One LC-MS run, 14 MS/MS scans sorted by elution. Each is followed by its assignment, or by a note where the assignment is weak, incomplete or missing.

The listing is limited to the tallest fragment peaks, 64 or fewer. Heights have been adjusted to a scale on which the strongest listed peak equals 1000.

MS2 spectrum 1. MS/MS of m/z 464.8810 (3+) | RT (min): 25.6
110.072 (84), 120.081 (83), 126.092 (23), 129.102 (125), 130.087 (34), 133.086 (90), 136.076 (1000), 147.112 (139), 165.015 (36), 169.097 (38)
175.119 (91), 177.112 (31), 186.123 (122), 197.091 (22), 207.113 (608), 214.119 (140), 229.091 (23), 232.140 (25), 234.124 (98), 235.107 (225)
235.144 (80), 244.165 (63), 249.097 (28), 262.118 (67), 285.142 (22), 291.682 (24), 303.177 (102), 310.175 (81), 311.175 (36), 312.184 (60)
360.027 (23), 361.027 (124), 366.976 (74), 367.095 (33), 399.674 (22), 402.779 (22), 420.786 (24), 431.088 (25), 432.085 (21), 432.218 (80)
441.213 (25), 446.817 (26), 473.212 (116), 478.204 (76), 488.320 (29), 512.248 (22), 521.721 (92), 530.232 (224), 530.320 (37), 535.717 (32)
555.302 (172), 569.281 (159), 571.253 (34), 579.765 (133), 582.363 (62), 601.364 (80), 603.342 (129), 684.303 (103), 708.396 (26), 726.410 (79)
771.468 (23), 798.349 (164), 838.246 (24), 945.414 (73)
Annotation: imm H 110.072 | imm F 120.081 | imm Y 136.076 | y(1) 175.119 | internal-VN-CO 186.123 | a(2) 207.113 | internal-VN 214.119 | y(2) 232.140 | internal-NF-CO 234.124 | b(2) 235.107 | internal-NF 262.118 | y(5)(2+) 285.142 | y(3) 303.177 | y(7)(2+) 399.674 | y(4) 432.218 | y(8)(2+) 473.212 | y(9)-NH3(2+) 521.721 | y(9)(2+) 530.232 | y(5) 569.281 | y(10)-NH3(2+) 571.253 | y(10)(2+) 579.765 | y(6) 684.303 | y(7) 798.349 | y(8) 945.414
Candidate: AYVNFNDHEAGR - 0.99
Calculated monoisotopic mass: 1391.6218 Da
Observed mass: 1391.621 Da

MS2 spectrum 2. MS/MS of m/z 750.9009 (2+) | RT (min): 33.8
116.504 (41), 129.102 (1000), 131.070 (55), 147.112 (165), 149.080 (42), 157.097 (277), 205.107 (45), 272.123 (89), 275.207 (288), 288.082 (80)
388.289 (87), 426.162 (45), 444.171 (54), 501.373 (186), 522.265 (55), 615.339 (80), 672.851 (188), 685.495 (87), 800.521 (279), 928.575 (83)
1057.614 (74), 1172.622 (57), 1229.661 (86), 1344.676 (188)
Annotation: a(2) 129.102 | y(1) 147.112 | b(2) 157.097 | b(3) 272.123 | y(2) 275.207 | internal-N(deam)GD 288.082 | y(3) 388.289 | b(5)-H2O 426.162 | b(5) 444.171 | y(4) 501.373 | y(11)(2+) 615.339 | y(12)(2+) 672.851 | y(6) 685.495 | y(7) 800.521 | y(8) 928.575 | y(9) 1057.614 | y(11) 1229.661
Candidate: GVN(deam)GDEQDAILLKK - 0.99
Calculated monoisotopic mass: 1499.7831 Da
Observed mass: 1499.787 Da

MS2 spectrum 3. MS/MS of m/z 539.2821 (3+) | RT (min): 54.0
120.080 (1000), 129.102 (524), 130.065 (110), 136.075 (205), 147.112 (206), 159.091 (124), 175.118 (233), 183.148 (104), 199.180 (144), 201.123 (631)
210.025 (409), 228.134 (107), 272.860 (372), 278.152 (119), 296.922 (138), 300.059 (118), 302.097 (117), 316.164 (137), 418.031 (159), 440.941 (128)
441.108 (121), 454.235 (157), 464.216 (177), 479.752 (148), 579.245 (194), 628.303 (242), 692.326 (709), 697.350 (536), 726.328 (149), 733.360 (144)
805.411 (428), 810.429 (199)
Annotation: y(1)-H2O 129.102 | y(1) 147.112 | a(2) 201.123 | y(2) 278.152 | internal-DGE 302.097 | y(4) 464.216 | y(5) 579.245 | y(6) 692.326 | b(6) 697.350 | y(7) 805.411 | b(7) 810.429
Candidate: DIKPENILLDGEMK picked at isotope +1 - 0.90
Calculated monoisotopic mass: 1613.8335 Da
Observed mass: 1614.824 Da (M+1 peak)

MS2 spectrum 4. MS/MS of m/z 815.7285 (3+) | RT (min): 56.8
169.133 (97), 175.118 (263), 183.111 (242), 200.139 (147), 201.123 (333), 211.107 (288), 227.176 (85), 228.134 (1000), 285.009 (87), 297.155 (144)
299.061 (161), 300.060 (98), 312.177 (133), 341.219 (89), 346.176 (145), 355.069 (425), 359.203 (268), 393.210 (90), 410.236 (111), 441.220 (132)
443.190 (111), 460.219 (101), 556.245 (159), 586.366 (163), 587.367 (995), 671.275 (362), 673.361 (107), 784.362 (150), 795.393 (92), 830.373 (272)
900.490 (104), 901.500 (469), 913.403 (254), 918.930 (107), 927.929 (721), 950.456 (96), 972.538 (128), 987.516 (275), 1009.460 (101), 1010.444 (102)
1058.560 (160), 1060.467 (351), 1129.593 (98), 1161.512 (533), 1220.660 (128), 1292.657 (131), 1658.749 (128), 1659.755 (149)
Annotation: y(1) 175.118 | internal-IS-H2O 183.111 | a(2) 200.139 | internal-IS 201.123 | b(2)-NH3 211.107 | b(2) 228.134 | y(2) 312.177 | b(3) 341.219 | b(4)-H2O 410.236 | y(3) 441.220 | y(4) 556.245 | y(5) 671.275 | y(6) 784.362 | y(7) 913.403 | y(16)-H2O(2+) 918.930 | y(16)(2+) 927.929 | y(17)(2+) 1009.460 | y(8) 1060.467 | y(9) 1161.512 | y(14) 1658.749 | y(14)+i 1659.755
Candidate: LNISYPVN(-nh3)GSQKTFEIDDEHR - 0.55 / LNISYPVNGSQ(-nh3)KTFEIDDEHR - 0.10
These differ only in where the modification sits.
Observed mass: 2444.164 Da

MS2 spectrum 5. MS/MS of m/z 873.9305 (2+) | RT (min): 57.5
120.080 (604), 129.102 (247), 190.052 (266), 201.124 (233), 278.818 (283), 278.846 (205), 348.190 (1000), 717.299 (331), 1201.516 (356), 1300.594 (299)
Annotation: imm F 120.080 | b(2) 201.124 | b(3) 348.190 | y(6) 717.299 | y(11) 1201.516 | y(12) 1300.594
Candidate: SLFVVGVDNVSSQQMH - 0.90
Calculated monoisotopic mass: 1745.8407 Da
Observed mass: 1745.846 Da

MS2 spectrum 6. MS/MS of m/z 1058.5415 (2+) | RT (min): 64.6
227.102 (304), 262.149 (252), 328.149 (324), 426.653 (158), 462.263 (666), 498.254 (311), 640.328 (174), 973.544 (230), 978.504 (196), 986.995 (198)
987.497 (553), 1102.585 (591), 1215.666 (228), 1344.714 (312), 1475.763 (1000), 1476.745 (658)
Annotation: internal-PE 227.102 | y(2) 262.149 | internal-PET 328.149 | y(4) 462.263 | internal-PETGI 498.254 | b(7) 640.328 | y(9) 973.544 | y(18)-NH3(2+) 978.504 | y(18)(2+) 986.995 | y(18)(2+)+i 987.497 | y(10) 1102.585 | y(11) 1215.666 | y(12) 1344.714 | y(13) 1475.763
Candidate: AAPETGIMELENNGLITVSR picked at isotope +1 - 0.90
Calculated monoisotopic mass: 2114.0678 Da
Observed mass: 2115.068 Da (M+1 peak)

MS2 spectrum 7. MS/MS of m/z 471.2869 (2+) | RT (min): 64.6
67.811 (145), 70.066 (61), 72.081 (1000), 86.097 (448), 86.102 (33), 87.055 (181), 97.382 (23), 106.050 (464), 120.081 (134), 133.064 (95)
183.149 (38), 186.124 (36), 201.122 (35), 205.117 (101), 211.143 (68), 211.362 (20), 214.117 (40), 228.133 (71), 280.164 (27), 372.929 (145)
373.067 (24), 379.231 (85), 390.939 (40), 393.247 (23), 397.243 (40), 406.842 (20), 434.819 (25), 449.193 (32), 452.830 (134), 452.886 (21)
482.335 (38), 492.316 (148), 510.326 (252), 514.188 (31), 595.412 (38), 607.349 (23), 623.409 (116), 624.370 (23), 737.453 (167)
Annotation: imm P 70.066 | imm V 72.081 | imm L/I 86.097 | imm N 87.055 | y(1) 106.050 | a(2) 183.149 | internal-NV-CO 186.124 | internal-LS 201.122 | y(2) 205.117 | b(2) 211.143 | internal-NV 214.117 | internal-IN 228.133 | b(4)-H2O 393.247 | internal-PLSV 397.243 | a(5) 482.335 | b(5)-H2O 492.316 | b(5) 510.326 | a(6) 595.412 | b(6) 623.409 | internal-PLSVIN 624.370 | b(7) 737.453
Candidate: LPLSVINVS - 0.98
Calculated monoisotopic mass: 940.5593 Da
Observed mass: 940.559 Da

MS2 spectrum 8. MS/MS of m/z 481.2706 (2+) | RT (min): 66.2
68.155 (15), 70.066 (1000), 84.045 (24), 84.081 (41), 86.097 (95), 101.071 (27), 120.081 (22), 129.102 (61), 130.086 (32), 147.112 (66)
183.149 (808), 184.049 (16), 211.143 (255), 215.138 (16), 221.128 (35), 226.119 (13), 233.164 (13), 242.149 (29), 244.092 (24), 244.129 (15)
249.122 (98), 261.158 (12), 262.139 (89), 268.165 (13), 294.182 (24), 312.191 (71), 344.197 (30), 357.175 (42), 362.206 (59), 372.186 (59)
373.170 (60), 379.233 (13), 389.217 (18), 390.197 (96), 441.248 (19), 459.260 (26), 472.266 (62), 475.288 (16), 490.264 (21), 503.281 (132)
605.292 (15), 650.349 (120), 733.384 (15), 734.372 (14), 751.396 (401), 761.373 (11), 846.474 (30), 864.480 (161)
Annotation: imm P 70.066 | imm Q-NH3 84.045 | imm K-NH3 84.081 | imm L/I 86.097 | imm Q 101.071 | imm F 120.081 | y(1)-H2O 129.102 | y(1)-NH3 130.086 | y(1) 147.112 | a(2) 183.149 | b(2) 211.143 | internal-LT 215.138 | internal-TF-CO 221.128 | internal-FL-CO 233.164 | internal-LQ 242.149 | internal-QD 244.092 | y(2)-H2O 244.129 | internal-TF 249.122 | internal-FL 261.158 | y(2) 262.139 | b(3)-H2O 294.182 | b(3) 312.191 | internal-LTF-H2O 344.197 | internal-LQD 357.175 | internal-LTF 362.206 | y(3)-H2O 372.186 | y(3)-NH3 373.170 | internal-FLQ 389.217 | y(3) 390.197 | b(4)-H2O 441.248 | b(4) 459.260 | precursor-H2O(2+) 472.266 | internal-LTFL 475.288 | internal-TFLQ 490.264 | y(4) 503.281 | y(5) 650.349 | y(6)-H2O 733.384 | y(6)-NH3 734.372 | y(6) 751.396 | y(7)-H2O 846.474 | y(7) 864.480
Candidate: PLTFLQDK - 0.99
Calculated monoisotopic mass: 960.5280 Da
Observed mass: 960.527 Da

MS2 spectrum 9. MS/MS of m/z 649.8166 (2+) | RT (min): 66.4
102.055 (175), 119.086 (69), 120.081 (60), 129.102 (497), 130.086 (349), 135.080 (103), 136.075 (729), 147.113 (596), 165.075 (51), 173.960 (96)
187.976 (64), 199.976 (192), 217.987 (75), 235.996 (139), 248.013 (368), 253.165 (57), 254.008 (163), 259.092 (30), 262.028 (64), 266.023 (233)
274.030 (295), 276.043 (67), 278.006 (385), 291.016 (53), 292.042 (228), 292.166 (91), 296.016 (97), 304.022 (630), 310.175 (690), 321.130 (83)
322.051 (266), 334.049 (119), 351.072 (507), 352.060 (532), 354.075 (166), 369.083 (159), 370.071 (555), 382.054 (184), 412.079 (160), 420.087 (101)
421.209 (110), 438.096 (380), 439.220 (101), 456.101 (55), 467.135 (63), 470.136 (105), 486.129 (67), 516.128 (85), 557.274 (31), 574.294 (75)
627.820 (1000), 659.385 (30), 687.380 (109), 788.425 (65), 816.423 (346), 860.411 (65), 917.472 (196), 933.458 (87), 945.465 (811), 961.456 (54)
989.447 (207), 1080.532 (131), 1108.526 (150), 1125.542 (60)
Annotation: -
Candidate: unknown
Observed mass: 1297.619 Da

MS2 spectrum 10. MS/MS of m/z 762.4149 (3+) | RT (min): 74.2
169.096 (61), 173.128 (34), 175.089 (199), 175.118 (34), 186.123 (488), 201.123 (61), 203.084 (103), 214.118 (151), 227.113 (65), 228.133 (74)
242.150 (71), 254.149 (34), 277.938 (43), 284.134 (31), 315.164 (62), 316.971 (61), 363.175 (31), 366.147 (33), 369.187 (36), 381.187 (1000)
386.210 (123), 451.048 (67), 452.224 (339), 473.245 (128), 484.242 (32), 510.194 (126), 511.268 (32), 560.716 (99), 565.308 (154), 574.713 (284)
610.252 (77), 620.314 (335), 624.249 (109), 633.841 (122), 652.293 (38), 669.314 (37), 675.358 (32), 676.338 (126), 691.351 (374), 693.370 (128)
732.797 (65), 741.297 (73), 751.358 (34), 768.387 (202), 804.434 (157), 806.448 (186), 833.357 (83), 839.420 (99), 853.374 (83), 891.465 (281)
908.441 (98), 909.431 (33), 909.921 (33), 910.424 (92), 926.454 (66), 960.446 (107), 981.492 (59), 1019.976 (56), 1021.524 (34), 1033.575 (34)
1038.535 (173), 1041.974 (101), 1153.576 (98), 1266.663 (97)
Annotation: a(2) 186.123 | b(2) 214.118 | y(2) 227.113 | internal-VPG 254.149 | y(3) 284.134 | internal-SLN 315.164 | y(4)-H2O 363.175 | y(4) 381.187 | y(5) 452.224 | internal-PGVET 484.242 | y(6) 565.308 | y(7)-NH3 676.338 | y(7) 693.370 | b(8)-NH3 751.358 | b(8) 768.387 | y(8) 806.448 | b(10) 981.492 | y(10) 1033.575
Candidate: NVPGVETANVASLNLLQLAPGAH - 0.99
Calculated monoisotopic mass: 2284.2175 Da
Observed mass: 2284.223 Da

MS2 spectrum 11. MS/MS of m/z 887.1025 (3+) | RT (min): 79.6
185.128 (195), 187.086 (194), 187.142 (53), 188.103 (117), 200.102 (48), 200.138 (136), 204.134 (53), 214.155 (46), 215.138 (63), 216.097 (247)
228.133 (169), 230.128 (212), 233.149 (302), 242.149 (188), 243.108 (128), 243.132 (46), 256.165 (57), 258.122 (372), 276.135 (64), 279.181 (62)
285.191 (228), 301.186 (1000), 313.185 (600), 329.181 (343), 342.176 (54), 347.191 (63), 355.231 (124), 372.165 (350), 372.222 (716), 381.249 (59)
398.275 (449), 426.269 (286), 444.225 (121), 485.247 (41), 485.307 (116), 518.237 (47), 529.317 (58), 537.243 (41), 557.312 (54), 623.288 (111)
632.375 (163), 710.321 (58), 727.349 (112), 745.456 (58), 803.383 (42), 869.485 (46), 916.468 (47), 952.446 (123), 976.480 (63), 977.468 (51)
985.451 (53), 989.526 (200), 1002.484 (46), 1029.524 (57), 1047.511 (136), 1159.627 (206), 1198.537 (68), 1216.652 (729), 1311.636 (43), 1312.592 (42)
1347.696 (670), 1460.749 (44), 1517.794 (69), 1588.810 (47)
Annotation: y(2)-H2O 215.138 | a(2) 230.128 | y(2) 233.149 | b(2) 258.122 | y(3)-H2O 329.181 | y(3) 347.191 | b(3) 372.165 | b(4) 485.247 | b(6)-NH3 710.321 | b(6) 727.349 | y(9)-NH3 952.446 | b(8)-NH3 985.451 | b(8) 1002.484
Candidate: AWNLNQFQIEADFIGHNSNINTL - 0.90
Calculated monoisotopic mass: 2658.2827 Da
Observed mass: 2658.286 Da

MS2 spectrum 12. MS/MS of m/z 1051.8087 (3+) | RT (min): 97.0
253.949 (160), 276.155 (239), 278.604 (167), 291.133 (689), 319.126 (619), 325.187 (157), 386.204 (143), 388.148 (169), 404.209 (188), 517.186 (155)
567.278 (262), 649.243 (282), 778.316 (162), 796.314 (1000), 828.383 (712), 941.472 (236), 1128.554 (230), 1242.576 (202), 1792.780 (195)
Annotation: y(2) 276.155 | a(2) 291.133 | b(2) 319.126 | internal-PLN 325.187 | y(3)-H2O 386.204 | b(3)-H2O 388.148 | y(3) 404.209 | b(4)-H2O 517.186 | y(4) 567.278 | b(5) 649.243 | b(6) 796.314 | y(6) 828.383 | y(7) 941.472 | y(9) 1242.576
Candidate: (+26)-EYSENFPLNEISNNSFDWLNFYQEK - 0.40
Observed mass: 3152.404 Da

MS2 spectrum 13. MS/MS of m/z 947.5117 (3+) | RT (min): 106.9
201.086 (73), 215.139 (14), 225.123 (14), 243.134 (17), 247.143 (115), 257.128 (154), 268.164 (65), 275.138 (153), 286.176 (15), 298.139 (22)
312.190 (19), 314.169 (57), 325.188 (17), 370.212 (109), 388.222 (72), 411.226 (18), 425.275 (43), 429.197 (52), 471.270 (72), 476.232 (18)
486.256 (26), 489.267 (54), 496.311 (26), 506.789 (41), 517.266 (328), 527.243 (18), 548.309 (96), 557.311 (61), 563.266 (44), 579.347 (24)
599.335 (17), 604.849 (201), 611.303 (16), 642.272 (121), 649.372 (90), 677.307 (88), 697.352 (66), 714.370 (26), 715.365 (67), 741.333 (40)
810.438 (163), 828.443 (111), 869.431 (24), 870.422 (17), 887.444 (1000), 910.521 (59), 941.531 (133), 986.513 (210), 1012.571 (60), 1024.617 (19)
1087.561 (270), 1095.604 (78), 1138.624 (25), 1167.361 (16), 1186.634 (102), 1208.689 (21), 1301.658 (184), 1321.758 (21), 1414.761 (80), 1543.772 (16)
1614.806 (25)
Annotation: internal-AE 201.086 | internal-TL 215.139 | internal-LE-H2O 225.123 | internal-LE 243.134 | a(2) 247.143 | b(2)-H2O 257.128 | internal-IAT-H2O 268.164 | b(2) 275.138 | internal-IAT 286.176 | internal-PTL 312.190 | internal-LAE 314.169 | internal-PIN 325.188 | b(3)-H2O 370.212 | b(3) 388.222 | internal-PTLI 425.275 | internal-AELD 429.197 | y(4) 476.232 | a(4) 489.267 | internal-PTLIA 496.311 | b(4) 517.266 | internal-PINSD 527.243 | y(5) 563.266 | internal-PINSDD 642.272 | y(6) 677.307 | b(6)-H2O 697.352 | b(6) 715.365 | b(7)-H2O 810.438 | b(7) 828.443 | y(8)-H2O 869.431 | y(8)-NH3 870.422 | y(8) 887.444 | b(8) 941.531 | y(9) 986.513 | b(9) 1012.571 | y(10) 1087.561 | b(10)-H2O 1095.604 | y(11) 1186.634 | b(11)-H2O 1208.689 | y(12) 1301.658 | y(14) 1543.772 | y(15) 1614.806
Candidate: (+26)-FTLEPTLIATLAELDVTVPINSDDVK - 0.85
Calculated monoisotopic mass: 2839.5107 Da
Observed mass: 2839.513 Da

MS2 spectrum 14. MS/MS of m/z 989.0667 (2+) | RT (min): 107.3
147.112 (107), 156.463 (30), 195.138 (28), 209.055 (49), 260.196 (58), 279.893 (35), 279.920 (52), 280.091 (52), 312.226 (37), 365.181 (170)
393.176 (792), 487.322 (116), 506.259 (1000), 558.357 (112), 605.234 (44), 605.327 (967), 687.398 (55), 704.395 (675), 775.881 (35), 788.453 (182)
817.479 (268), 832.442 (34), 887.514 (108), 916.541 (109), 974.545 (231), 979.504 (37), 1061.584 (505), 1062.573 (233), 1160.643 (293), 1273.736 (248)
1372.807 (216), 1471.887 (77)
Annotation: y(1) 147.112 | b(2) 209.055 | y(2) 260.196 | b(3) 280.091 | internal-LVV 312.226 | a(4) 365.181 | b(4) 393.176 | y(4) 487.322 | b(5) 506.259 | y(5) 558.357 | b(6) 605.327 | y(6) 687.398 | b(7) 704.395 | y(7) 788.453 | b(8) 817.479 | y(8) 887.514 | b(9) 916.541 | y(9) 974.545 | y(10) 1061.584 | y(11) 1160.643 | y(12) 1273.736 | y(13) 1372.807 | y(14) 1471.887
Candidate: GEALLVVLVSSVTEANIIK, carrying a sodium ion in place of a proton (+21.982 Da) at an undetermined site - 0.90
Observed mass: 1976.119 Da

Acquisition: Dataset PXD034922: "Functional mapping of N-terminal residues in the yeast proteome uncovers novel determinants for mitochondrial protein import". The sample derives from Saccharomyces cerevisiae. The study tests whether N-terminal acetyltransferases NatA, NatB and NatC bind translating ribosomes that make specific sets of proteins, especially mitochondrial precursors for NatC. Protein A-tagged catalytic subunits (Ard1p, Nat3p, Mak3p) were immunoprecipitated by selective translating ribosome affinity purification, with an untagged strain as control. Co-purified proteins were identified by label-free LC-MS/MS in two independent experiments. Sample details: strain: BY4741; material: cells; genotype: ARD1-protein A tagged; treatment: bait Ard1p (NatA); extract: IgG affinity purification of translating ribosomes (sel-TRAP). Digestion enzyme: trypsin. Note that the data were acquired on Q Exactive with HCD fragmentation.